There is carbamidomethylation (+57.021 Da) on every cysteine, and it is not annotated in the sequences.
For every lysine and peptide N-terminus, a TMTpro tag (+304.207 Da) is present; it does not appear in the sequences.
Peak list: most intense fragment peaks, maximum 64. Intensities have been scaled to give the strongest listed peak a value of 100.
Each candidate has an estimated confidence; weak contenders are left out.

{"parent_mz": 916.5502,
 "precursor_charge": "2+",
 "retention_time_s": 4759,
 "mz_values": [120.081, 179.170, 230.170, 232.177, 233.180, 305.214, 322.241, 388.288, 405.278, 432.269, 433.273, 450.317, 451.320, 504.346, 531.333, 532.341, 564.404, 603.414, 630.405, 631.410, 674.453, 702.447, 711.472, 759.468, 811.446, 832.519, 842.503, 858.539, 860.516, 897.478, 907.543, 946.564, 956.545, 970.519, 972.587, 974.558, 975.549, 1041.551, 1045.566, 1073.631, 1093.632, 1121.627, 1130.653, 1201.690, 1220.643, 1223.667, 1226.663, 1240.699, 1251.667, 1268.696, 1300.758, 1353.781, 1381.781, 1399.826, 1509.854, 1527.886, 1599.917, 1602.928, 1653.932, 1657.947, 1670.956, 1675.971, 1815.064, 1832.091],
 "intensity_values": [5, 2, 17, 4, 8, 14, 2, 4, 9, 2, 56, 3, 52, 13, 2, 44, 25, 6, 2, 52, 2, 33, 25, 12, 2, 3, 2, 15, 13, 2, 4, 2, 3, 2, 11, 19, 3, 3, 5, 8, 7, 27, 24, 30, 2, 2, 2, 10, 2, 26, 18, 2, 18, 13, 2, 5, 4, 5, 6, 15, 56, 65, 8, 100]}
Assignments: y1 = 451.320, y2 = 564.404, y3 = 711.472, y4 = 858.539, y5 = 972.587, y6 = 1073.631, y7 = 1130.653, y8 = 1201.690, y9 = 1300.758, y10 = 1399.826, b1 = 433.273, b2 = 532.341, b3 = 631.410, b4 = 702.447, b5 = 759.468, b6 = 860.516, b7 = 974.558, b8 = 1121.627, b9 = 1268.696, b10 = 1381.781, b6-H2O = 842.503, b7-H2O = 956.545, b9-NH3 = 1251.667, a1 = 405.278, a2 = 504.346, a3 = 603.414, a4 = 674.453, a6 = 832.519, a7 = 946.564, a8 = 1093.632, a9 = 1240.699, a10 = 1353.781, precursor-H2O++ = 907.543, precursor = 1832.091, immonium F = 120.081, cleaved tag = 305.214
What it could be:
1. QVVAGTNFFIK (prob. 99%)
PTMs: only the fixed ones; Calculated mass: 1831.0853 Da; Precursor mass error: +0.3 ppm; Explained intensity: 75%; Bonds covered: 10 of 10; Protein: Cystatin-B (Cstb, P01041); Protein positions: 46-56; Taxon: Rattus norvegicus; Neutral mass: 1831.086 Da; Order taken from the database: none

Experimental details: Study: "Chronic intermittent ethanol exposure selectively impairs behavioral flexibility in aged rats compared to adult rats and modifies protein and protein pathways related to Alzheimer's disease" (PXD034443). Species of origin: Rattus norvegicus. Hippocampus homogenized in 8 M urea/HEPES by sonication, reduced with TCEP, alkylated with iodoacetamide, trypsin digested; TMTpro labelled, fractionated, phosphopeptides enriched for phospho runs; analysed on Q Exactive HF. Recorded for this sample: material: hippocampus; time: young adult (8 weeks old at start); tmt mix: ethanol gavage and water gavage rats; fraction: 19. The digest was prepared with trypsin. Instrument used: Q Exactive HF.